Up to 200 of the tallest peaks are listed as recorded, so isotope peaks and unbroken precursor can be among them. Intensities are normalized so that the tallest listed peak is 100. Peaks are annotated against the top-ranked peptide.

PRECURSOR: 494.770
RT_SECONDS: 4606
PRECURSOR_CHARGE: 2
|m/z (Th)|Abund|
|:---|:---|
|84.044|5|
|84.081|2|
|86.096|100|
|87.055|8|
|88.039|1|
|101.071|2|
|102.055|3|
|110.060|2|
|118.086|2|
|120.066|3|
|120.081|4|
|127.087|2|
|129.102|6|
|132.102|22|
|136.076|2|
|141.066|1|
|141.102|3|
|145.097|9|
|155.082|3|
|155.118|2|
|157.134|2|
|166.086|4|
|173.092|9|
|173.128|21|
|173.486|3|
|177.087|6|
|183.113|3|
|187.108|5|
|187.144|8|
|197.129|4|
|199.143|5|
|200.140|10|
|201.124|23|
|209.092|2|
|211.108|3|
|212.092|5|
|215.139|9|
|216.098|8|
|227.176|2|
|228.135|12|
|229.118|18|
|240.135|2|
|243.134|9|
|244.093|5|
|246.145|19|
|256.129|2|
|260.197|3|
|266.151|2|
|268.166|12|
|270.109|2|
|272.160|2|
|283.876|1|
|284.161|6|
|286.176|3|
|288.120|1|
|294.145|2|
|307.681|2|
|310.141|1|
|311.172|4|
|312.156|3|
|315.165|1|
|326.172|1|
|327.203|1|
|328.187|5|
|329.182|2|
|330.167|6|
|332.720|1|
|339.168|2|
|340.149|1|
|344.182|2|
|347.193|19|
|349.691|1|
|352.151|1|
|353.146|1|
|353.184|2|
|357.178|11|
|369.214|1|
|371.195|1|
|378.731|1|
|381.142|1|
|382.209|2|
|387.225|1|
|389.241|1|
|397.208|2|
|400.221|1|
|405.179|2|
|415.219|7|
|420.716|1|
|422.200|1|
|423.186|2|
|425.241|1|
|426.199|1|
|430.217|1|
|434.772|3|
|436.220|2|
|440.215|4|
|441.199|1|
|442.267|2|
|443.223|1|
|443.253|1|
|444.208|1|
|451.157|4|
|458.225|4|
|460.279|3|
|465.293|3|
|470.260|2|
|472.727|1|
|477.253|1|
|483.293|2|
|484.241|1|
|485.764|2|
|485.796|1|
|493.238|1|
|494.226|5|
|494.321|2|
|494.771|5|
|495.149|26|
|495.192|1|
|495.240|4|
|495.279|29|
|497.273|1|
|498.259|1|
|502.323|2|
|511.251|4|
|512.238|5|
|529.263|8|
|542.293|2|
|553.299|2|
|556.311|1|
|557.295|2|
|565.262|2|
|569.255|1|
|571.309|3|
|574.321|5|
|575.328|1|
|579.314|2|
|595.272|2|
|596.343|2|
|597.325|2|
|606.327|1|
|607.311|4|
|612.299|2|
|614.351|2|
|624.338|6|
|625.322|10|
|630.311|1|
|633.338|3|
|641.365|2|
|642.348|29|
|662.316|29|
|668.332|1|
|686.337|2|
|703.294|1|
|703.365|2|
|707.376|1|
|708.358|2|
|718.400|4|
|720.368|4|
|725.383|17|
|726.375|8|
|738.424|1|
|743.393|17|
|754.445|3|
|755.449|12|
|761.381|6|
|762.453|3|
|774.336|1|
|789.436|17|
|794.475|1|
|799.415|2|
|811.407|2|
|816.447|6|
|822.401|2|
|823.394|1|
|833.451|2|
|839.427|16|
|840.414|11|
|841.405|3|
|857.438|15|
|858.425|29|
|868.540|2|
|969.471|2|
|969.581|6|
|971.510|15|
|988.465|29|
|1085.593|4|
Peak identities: 84.044 [E-H2O immonium], 86.096 [L/I immonium], 87.055 [N immonium], 102.055 [E immonium], 132.102 [y1], 145.097 [a2], 155.082 [b2-H2O], 173.092 [b2], 187.144 [internal-TL-CO], 197.129 [internal-TL-H2O], 215.139 [internal-TL], 216.098 [internal-TN], 228.135 [y2-H2O], 229.118 [y2-NH3], 243.134 [internal-LE], 244.093 [internal-EN], 246.145 [y2], 268.166 [b3-H2O], 286.176 [b3], 326.172 [internal-TLE-H2O], 329.182 [y3-H2O], 330.167 [y3-NH3], 339.168 [internal-LEN-H2O], 344.182 [internal-TLE], 347.193 [y3], 357.178 [internal-LEN], 387.225 [a4], 397.208 [b4-H2O], 415.219 [b4], 442.267 [y4-H2O], 443.223 [internal-NITN], 443.253 [y4-NH3], 458.225 [internal-TLEN], 460.279 [y4], 470.260 [internal-LENI], 485.764 [prec-H2O(2+)], 494.771 [prec(2+)], 511.251 [b5-H2O], 512.238 [b5-NH3], 529.263 [b5], 556.311 [y5-H2O], 557.295 [y5-NH3], 574.321 [y5], 575.328 [y5 iso1], 614.351 [a6], 624.338 [b6-H2O], 625.322 [b6-NH3], 642.348 [b6], 686.337 [y6-NH3], 703.365 [y6], 725.383 [b7-H2O], 726.375 [b7-NH3], 743.393 [b7], 799.415 [y7-NH3], 816.447 [y7], 839.427 [b8-H2O], 840.414 [b8-NH3], 857.438 [b8]
Proposed peptide: ATLENITNL
Posterior probability: 0.99
Mods: none
Monoisotopic mass: 987.5237 Da
Intensity explained: 50%
Backbone bonds with an ion: 7 of 8
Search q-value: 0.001
Protein: CXXC motif containing zinc binding protein (CZIB, Q9NWV4)
Species: Homo sapiens
Neutral mass: 987.525 Da
Stretches of unproven order: A1-T2
Likely co-fragmented peptide: SLASELEKL/2 at m/z 495.28, with 201.124 [b2], 260.197 [y2], 272.160 [b3], 389.241 [y3], 502.323 [y4], 718.400 [y6], 789.436 [y7]

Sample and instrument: The specimen is from Homo sapiens. Experimental condition: run type: fraction series; strain: SK-N-MC expressing HLA-A*02:01; material: cells; health: Ewing sarcoma; treatment: untreated; extract: HLA class I peptides (bb7.2 immunoprecipitation); fraction: 2. Keep in mind that nobody digested this sample with a protease before measuring it. What were the spectra measured on? Orbitrap Fusion.